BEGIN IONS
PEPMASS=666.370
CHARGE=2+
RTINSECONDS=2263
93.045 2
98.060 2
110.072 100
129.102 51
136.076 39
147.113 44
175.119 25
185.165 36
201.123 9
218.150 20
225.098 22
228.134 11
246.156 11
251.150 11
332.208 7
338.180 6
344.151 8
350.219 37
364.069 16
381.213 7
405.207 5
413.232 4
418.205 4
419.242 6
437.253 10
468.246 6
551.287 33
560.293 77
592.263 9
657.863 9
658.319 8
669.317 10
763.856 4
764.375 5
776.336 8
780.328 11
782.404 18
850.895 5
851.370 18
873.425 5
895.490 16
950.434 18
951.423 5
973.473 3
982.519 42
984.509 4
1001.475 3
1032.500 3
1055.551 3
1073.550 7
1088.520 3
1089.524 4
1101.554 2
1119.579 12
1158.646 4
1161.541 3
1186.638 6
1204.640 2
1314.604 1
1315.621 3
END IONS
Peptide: VIHSILNSSYAK
Assignment confidence: firm
Modified residues: none
Chemical formula: C60H98N16O18
Intensity explained: 72%
Measured neutral mass: 1330.725 Da
Peaks accounted for: immonium H = 110.072; y10^2 = 560.293; y1-H2O = 129.102; y1 = 147.113; y9 = 982.519; immonium Y = 136.076; b3 = 350.219; a2 = 185.165; y10-H2O^2 = 551.287; int. HS = 225.098; y2 = 218.150; y7 = 782.404; y8 = 895.490; y10 = 1119.579; int. LN = 228.134; int. IH = 251.150; b4 = 437.253; y6 = 669.317; y2-NH3 = 201.123; y3 = 381.213; b4-H2O = 419.242; int. IHS = 338.180; y4 = 468.246
Probable co-eluting peptide: HHNQSTAINLNNPESQSMHLETR (4+, m/z 665.32): y1 = 175.119; y3 = 405.207; y7 = 873.425; y9 = 1088.520; y11 = 1314.604

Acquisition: Sample: Mus musculus. Nuclear extracts from 50 million cells, sonication and Benzonase digestion, overnight GFP-trap magnetic agarose immunoprecipitation, five washes. Conditions of this sample: material: nuclear extract; extract: GFP-trap immunoprecipitate. Protein cleavage by trypsin. Precursors were fragmented using HCD; instrument: Q Exactive HF-X.